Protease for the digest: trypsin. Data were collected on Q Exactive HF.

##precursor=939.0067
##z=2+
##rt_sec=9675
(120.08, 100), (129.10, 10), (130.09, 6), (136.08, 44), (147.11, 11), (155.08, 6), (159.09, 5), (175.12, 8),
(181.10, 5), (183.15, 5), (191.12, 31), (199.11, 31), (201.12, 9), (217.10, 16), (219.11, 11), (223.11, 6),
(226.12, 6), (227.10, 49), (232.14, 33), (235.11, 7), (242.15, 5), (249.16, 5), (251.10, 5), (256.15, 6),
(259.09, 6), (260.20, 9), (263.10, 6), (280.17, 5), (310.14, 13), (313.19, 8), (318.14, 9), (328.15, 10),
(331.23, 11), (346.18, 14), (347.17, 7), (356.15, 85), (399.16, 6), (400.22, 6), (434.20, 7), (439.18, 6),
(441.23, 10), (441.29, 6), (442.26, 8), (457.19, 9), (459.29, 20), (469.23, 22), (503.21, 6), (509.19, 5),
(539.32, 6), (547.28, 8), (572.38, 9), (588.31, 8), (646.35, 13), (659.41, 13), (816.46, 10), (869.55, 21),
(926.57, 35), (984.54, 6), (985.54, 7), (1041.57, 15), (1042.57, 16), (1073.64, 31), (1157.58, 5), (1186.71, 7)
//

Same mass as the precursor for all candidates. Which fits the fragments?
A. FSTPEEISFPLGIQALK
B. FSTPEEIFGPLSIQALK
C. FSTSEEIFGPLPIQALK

Answer: B (FSTPEEIFGPLSIQALK). Per candidate, the matched b and y ions number 8 for A, 11 for B and 6 for C.

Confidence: secure, 99%
Assigned peaks: {"imm F": 120.08, "y1-H2O": 129.10, "y1-NH3": 130.09, "y1": 147.11, "b2-H2O": 217.10, "b2": 235.11, "y2": 260.20, "internal TPE-H2O": 310.14, "internal IQA": 313.19, "b3-H2O": 318.14, "internal TPE": 328.15, "y3": 331.23, "internal PEE": 356.15, "internal SIQA": 400.22, "y4-H2O": 441.29, "y4-NH3": 442.26, "internal TPEE": 457.19, "y4": 459.29, "internal PEEI": 469.23, "internal PLSIQ": 539.32, "y5": 572.38, "y6": 659.41, "y8": 869.55, "y9": 926.57, "y10": 1073.64, "y11": 1186.71}